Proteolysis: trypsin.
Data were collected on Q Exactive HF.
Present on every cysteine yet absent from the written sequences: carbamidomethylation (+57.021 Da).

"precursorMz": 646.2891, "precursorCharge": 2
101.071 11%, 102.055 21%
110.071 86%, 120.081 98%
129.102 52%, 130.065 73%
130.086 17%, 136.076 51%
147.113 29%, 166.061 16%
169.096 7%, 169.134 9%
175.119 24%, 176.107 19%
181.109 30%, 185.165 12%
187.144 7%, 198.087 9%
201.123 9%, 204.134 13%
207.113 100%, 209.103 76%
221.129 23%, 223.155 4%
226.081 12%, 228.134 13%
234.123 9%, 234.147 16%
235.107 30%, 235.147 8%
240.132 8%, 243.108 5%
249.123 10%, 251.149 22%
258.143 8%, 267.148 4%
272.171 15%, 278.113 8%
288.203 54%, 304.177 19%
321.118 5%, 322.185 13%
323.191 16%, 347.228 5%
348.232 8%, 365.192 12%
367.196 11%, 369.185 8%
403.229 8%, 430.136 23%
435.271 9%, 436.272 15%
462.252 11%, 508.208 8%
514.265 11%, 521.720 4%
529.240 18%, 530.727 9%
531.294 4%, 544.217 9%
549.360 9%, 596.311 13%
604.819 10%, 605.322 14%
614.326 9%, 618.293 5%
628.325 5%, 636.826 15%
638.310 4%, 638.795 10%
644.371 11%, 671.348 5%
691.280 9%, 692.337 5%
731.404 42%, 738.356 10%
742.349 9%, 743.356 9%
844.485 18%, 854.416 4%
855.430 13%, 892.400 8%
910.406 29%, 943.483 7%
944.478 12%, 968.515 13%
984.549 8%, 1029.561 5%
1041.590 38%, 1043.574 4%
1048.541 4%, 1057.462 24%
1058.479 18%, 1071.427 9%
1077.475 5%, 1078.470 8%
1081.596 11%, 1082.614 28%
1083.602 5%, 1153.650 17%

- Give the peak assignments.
  147.113: y1, 204.134: y2, 367.196: y3, 514.265: y4, 738.356: y6, 910.406: y8, 1057.462: y9, 529.240: y9^2, 235.107: b2, 129.102: y1-H2O, 130.086: y1-NH3, 892.400: y8-H2O, 207.113: a2, 110.071: imm. H, 120.081: imm. F, 136.076: imm. Y

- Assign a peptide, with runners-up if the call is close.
  SFFGDSHFYGK, probability 99%

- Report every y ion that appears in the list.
  y1, y2, y3, y4, y6, y8 and y9.